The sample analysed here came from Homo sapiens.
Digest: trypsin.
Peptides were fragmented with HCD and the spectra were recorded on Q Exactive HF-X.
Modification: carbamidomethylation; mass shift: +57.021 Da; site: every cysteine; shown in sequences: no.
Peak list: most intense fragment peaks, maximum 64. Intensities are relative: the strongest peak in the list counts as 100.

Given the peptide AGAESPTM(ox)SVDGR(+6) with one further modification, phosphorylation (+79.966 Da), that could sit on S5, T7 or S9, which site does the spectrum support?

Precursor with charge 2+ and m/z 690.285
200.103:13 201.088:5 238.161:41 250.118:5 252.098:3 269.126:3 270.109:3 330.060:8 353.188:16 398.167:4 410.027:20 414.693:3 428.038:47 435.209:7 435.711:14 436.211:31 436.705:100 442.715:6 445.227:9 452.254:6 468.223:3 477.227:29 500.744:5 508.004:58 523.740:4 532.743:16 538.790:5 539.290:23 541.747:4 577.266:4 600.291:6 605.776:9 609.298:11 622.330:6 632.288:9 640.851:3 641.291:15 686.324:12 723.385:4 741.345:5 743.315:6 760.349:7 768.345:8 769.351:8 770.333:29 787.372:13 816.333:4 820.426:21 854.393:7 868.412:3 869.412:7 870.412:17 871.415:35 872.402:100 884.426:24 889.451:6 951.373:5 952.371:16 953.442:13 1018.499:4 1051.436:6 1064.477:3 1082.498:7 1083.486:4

Checked against y8²⁺ at 442.715, y7 at 787.372 and y8 at 884.426: S5 fits, no fit for T7. When tested against y5 at 539.290, y7 at 787.372 and y8 at 884.426, the placement at S5 holds and the placement at S9 does not. AGAES(ph)PTM(ox)SVDGR(+6), with S5 as the site.

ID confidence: 99%
Ions assigned:
  238.161 y2
  477.227 y9-H3PO4²⁺
  884.426 y8
  539.290 y5
  820.426 y8-CH4SO
  353.188 y3
  641.291 precursor-H3PO4²⁺
  200.103 b3
  787.372 y7
  953.442 y9-H3PO4
  686.324 y6
  605.776 y12-H3PO4²⁺
  1082.498 y10-H3PO4
  622.330 y6-CH4SO
  442.715 y8²⁺
  452.254 y4
  577.266 y11-H3PO4²⁺
  541.747 y10-H3PO4²⁺
  398.167 b5-H3PO4